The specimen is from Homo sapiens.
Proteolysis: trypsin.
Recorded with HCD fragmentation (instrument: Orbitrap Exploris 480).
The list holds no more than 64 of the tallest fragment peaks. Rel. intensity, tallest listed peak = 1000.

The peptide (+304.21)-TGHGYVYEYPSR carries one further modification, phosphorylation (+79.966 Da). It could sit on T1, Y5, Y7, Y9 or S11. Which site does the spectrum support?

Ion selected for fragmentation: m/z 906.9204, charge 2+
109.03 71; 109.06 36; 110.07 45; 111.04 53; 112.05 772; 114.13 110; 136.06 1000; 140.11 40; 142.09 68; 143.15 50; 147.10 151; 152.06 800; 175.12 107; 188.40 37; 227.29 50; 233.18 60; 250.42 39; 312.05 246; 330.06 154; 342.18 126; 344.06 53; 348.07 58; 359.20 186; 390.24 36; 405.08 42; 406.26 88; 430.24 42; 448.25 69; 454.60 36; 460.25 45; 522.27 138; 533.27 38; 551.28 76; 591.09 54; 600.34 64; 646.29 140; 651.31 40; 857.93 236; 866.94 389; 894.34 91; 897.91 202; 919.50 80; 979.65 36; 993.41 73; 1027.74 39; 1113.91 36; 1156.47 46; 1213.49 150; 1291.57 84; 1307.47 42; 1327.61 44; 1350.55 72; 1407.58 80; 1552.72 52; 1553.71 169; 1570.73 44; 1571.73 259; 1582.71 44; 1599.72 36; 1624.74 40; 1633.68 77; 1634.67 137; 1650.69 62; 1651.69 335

Judged by y6 at 894.34, b6 at 919.50 and y7 at 993.41, the fit is to Y7 and not to Y5. y4 at 522.27, b8++ at 646.29 and b8 at 1291.57 can be explained by Y7 but not by Y9. y3 at 359.20, y4 at 522.27 and b8++ at 646.29: consistent with Y7, not with S11. The modification is assigned to Y7: (+304.21)-TGHGYVY(+79.97)EYPSR.

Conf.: 0.99
Peak annotations: 175.12: y1, 359.20: y3, 522.27: y4, 651.31: y5, 894.34: y6, 993.41: y7, 1156.47: y8, 1213.49: y9, 1350.55: y10, 1407.58: y11, 406.26: b1, 600.34: b3, 919.50: b6, 460.25: b6++, 1291.57: b8, 646.29: b8++, 342.18: y3-NH3, 857.93: p-H3PO4++, 897.91: p-H2O++, 110.07: immonium H